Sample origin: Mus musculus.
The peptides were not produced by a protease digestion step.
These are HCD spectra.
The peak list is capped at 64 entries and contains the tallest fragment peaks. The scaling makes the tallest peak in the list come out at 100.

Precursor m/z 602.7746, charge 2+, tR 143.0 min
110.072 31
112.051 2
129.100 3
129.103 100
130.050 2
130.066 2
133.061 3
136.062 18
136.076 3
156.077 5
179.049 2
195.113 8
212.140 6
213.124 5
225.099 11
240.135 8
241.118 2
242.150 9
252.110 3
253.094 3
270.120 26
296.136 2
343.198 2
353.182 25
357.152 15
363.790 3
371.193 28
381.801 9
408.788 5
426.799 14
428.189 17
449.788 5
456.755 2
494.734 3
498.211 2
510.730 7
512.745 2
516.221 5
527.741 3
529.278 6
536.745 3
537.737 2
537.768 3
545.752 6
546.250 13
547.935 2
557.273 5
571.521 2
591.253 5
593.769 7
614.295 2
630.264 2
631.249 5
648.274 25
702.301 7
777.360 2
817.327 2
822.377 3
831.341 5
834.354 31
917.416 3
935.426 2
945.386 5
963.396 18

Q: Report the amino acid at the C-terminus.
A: Asparagine, written N.

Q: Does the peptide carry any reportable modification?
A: Yes. Modification entry: acetylation on the N-terminus.

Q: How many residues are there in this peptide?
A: Residues: 10.

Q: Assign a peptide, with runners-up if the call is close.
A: [Acetyl]-AKEWGYASHN 99%

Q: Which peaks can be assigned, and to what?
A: 110.072 [H immonium], 133.061 [y1], 136.076 [Y immonium], 225.099 [int SH], 242.150 [b2], 252.110 [y2-18], 253.094 [y2-17], 270.120 [y2], 296.136 [int ASH], 343.198 [a3], 353.182 [b3-18], 357.152 [y3], 371.193 [b3], 428.189 [y4], 527.741 [b9-18^2+], 529.278 [a4], 536.745 [b9^2+], 537.737 [y9-17^2+], 546.250 [y9^2+], 557.273 [b4], 591.253 [y5], 593.769 [parent-18^2+], 614.295 [b5], 630.264 [y6-18], 631.249 [y6-17], 648.274 [y6], 777.360 [b6], 817.327 [y7-17], 834.354 [y7], 917.416 [b8-18], 935.426 [b8], 945.386 [y8-18], 963.396 [y8]